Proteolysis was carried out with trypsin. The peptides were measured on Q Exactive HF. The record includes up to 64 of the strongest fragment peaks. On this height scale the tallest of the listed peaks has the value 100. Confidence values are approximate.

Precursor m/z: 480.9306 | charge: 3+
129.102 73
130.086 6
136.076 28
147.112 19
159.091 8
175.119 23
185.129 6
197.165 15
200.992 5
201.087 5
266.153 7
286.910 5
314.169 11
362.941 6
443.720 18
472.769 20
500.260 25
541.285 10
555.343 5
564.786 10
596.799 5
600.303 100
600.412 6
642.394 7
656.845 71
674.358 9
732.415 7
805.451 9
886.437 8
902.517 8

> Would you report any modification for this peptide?
The answer is no.

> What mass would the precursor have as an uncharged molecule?
1439.770 Da; that is (m/z − 1.00728) times 3.

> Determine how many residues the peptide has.
The peptide has 12 residues.

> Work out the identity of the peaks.
y1	175.12
internal IA	185.13
internal AE	201.09
y4^2	266.15
internal IAE	314.17
y7^2	443.72
y8^2	500.26
b5	555.34
y9^2	564.79
y10^2	600.30
y11^2	656.85
y7	886.44

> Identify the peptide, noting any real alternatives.
KIAELPEEERAR
Assignment confidence: 0.99
Also possible: n/a

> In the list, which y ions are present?
y1, y4, y7, y8, y9, y10 and y11.